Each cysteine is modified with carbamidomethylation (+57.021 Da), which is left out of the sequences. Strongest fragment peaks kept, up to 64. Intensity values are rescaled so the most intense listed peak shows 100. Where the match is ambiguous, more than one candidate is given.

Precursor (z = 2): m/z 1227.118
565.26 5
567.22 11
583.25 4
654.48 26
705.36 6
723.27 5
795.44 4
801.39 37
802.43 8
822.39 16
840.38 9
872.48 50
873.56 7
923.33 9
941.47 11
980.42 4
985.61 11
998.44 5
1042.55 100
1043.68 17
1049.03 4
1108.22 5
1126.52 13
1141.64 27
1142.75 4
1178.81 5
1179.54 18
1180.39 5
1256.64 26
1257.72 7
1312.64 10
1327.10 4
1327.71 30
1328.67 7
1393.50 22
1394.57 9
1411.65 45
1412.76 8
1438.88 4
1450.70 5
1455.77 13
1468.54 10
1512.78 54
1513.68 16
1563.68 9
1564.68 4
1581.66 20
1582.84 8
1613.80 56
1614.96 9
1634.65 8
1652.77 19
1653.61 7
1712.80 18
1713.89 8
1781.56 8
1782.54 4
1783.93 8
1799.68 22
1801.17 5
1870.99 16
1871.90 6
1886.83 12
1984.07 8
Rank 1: EQVILSAVTGQADVGLAFSGGYDR - confident
PTMs: none
Calculated mass: 2452.2234 Da
Bond coverage: 16 of 23
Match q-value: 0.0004
Species: Bacillus subtilis
Neutral mass: 2452.221 Da
Order not shown by the fragments: E1-V3, G20-R24
Peak labels:
565.26,b5-H2O+
567.22,y5+
583.25,b5+
654.48,y6+
723.27,b7-H2O+
801.39,y7+
802.43,y7+ isotope
822.39,b8-H2O+
840.38,b8+
872.48,y8+
873.56,y8+ isotope
941.47,b9+
980.42,b10-H2O+
985.61,y9+
998.44,b10+
1042.55,y10+
1043.68,y10+ isotope
1049.03,y21++
1126.52,b11+
1141.64,y11+
1142.75,y11+ isotope
1179.54,b12-H2O+
1180.39,b12-H2O+ isotope
1256.64,y12+
1257.72,y12+ isotope
1312.64,b13+
1327.71,y13+
1328.67,y13+ isotope
1411.65,b14+
1412.76,b14+ isotope
1438.88,y14-NH3+
1450.70,b15-H2O+
1455.77,y14+
1512.78,y15+
1513.68,y15+ isotope
1563.68,b16-H2O+
1564.68,b16-H2O+ isotope
1581.66,b16+
1582.84,b16+ isotope
1613.80,y16+
1614.96,y16+ isotope
1652.77,b17+
1653.61,b17+ isotope
1712.80,y17+
1713.89,y17+ isotope
1783.93,y18+
1870.99,y19+
1871.90,y19+ isotope
1886.83,b19+

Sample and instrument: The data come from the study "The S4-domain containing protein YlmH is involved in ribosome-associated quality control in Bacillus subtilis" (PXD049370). The origin of the sample is Bacillus subtilis subsp. subtilis str. 168. The sample: strain: 168; material: cells; medium: LB; extract: anti-FLAG affinity pull-down, in-gel tryptic digest. Digestion enzyme: trypsin. The instrument in this experiment was Q Exactive Plus. Expect fragment mass errors of up to 0.5 m/z.